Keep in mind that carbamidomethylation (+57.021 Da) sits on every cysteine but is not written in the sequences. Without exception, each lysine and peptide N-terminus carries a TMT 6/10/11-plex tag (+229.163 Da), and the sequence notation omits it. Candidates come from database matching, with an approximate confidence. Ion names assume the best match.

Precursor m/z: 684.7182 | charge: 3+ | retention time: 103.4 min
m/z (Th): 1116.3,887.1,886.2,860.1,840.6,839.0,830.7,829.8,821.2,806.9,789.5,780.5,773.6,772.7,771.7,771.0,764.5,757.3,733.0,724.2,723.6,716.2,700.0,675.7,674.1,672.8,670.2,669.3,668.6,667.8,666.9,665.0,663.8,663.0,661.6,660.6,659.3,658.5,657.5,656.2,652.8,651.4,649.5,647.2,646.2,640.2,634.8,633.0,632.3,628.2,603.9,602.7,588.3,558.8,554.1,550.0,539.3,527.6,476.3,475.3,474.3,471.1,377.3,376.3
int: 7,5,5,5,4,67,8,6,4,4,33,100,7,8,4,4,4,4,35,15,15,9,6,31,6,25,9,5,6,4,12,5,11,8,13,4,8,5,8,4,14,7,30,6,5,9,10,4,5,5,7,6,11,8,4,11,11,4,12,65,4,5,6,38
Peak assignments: y1 at 376.3; y2 at 475.3; y5 at 789.5; b8++ at 558.8; b11++ at 733.0; b13++ at 839.0; y4-H2O at 657.5; b8-H2O++ at 550.0; b12-H2O++ at 780.5; y1 iso1 at 377.3; y2 iso1 at 476.3
Best hit: QIQGTETEFNSLVK (confidence 0.99)
Mods: only the fixed ones
Elemental formula: C85[13C]8H152N20[15N]2O29
Calculated monoisotopic mass: 2051.1305 Da
Cleavages seen: 5 of 13
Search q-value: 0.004
From protein: eIF-2-alpha kinase GCN2 (EIF2AK4, Q9P2K8)
Species: Homo sapiens
Neutral mass: 2051.133 Da

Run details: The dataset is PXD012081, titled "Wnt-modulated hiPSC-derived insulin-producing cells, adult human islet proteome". Derived from Homo sapiens. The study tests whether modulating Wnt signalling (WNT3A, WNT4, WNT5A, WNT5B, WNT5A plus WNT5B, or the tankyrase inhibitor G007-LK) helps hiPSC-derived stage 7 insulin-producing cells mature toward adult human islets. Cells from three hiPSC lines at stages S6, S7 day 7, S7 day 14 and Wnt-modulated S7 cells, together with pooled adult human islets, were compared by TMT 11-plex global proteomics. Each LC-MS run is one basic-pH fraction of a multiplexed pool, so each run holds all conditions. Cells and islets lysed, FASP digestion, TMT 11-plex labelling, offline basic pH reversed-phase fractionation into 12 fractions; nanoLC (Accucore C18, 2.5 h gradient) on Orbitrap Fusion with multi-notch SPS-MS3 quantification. Sample details: run type: fraction series; material: hiPSC-derived pancreatic endocrine cells and adult pancreatic islets (mixed in TMT pool); extract: basic pH reversed-phase peptide fraction. Peptides were produced with trypsin as the protease. Tandem mass spectra were obtained on Orbitrap Fusion by means of CID fragmentation. The fragment scans are low resolution (about ±0.5 m/z).